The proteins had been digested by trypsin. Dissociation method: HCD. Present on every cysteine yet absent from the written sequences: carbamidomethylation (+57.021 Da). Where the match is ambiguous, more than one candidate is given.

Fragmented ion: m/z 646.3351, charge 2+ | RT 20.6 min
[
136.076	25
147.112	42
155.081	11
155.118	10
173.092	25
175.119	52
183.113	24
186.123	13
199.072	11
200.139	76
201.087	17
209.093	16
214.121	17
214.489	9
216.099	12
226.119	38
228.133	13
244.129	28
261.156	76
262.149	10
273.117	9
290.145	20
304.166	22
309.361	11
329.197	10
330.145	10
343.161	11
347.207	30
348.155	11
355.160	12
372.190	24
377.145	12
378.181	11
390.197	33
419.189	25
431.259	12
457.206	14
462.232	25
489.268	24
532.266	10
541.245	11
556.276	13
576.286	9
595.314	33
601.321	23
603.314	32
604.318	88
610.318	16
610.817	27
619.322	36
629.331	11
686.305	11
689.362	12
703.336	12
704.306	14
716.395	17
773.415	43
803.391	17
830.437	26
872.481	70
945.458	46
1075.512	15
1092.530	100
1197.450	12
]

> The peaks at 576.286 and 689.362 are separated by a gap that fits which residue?
gap=113.076; residue=leucine or isoleucine (L/I); residue mass=113.084

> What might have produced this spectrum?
{"AKFDNLNVENK": 0.99}

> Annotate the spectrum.
mz,ion
147.112,y1
183.113,b2-17
186.123,internal-NV-28
200.139,b2
214.121,internal-NV
228.133,internal-NL
244.129,y2-17
261.156,y2
329.197,b3-18
343.161,internal-DNL
347.207,b3
372.190,y3-18
377.145,internal-FDN
390.197,y3
457.206,internal-DNLN
462.232,b4
489.268,y4
576.286,b5
603.314,y5
610.817,y10^2+
689.362,b6
716.395,y6
803.391,b7
830.437,y7
945.458,y8
1075.512,y9-17
1092.530,y9

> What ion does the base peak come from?
The peak at m/z 1092.530 belongs to y9, i.e. the last 9 residues (FDNLNVENK), charge 1+.